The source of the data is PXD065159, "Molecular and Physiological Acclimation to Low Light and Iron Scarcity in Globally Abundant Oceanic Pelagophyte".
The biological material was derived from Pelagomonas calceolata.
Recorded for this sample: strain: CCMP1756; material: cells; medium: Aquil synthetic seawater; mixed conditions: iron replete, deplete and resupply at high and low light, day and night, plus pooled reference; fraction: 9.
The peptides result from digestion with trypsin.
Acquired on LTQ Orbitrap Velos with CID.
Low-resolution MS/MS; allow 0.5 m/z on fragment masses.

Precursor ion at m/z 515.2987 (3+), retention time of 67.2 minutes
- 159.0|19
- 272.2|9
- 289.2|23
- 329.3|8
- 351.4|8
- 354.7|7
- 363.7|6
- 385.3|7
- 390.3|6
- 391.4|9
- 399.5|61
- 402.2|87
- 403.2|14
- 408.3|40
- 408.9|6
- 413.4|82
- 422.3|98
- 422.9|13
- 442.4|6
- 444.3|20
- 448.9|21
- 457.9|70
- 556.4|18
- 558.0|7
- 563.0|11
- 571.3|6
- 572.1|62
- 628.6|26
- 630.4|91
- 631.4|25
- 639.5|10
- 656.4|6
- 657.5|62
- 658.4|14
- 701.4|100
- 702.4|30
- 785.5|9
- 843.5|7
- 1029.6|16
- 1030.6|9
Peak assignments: 289.2 y2+ +NR | 402.2 y3+ +L | 630.4 y5+ +DI | 701.4 y6+ +A | 351.4 y6++ | 444.3 y7++ +W | 329.3 b1+ +(+229.16)-V | 442.4 b2+ +I | 556.4 b3+ +N | 657.5 b4+ +T | 843.5 b5+ +W | 422.3 b5++ | 457.9 b6++ +A | 1029.6 b7+ +D | 572.1 b8++ +I | 628.6 b9++ +L | 272.2 y2-NH3+ | 385.3 y3-NH3+ | 639.5 b4-H2O+ | 413.4 b5-H2O++ | 448.9 b6-H2O++ | 563.0 b8-H2O++ | 159.0 imm(W) | 403.2 y3+ iso1 | 631.4 y5+ iso1 | 658.4 b4+ iso1 | 702.4 y6+ iso1 | 1030.6 b7+ iso1
ID: (+229.16)-VINTWADILNR
How sure: 0.99
Mods: a TMT 6/10/11-plex tag on the N-terminus
Chemical formula: C67[13C]4H115N18[15N]O19
Error: +1.4 ppm
Matched intensity: 85%
Cleavages seen: 9 of 10
Protein's organism: Pelagomonas calceolata